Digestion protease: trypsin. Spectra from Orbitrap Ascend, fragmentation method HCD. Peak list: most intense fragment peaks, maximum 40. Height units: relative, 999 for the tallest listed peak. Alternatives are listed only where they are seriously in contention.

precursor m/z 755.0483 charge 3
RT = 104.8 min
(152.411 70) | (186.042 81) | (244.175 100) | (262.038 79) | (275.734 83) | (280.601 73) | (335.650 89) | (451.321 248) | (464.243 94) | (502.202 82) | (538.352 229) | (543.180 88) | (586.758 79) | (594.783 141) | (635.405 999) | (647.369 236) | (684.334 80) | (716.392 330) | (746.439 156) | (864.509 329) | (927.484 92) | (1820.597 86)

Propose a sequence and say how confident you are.
(+304.21)-LDNS(+79.97)PNM(+15.99)NITQPSK(+304.21)
Confidence: secure
Runners-up: none found

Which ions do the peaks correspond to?
451.321 (y(1)+), 538.352 (y(2)+), 635.405 (y(3)+), 647.369 (b(3)+), 716.392 (b(4)-H3PO4+), 746.439 (y(4)-NH3+), 864.509 (y(5)+), 927.484 (b(6)-H3PO4+)

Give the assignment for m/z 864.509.
At m/z 864.509 the ion is y(5)+, which denotes the last 5 residues (TQPSK), charge 1+.

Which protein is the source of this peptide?
Nuclear receptor coactivator 3 (NCOA3, Q9Y6Q9), residues 548 to 561.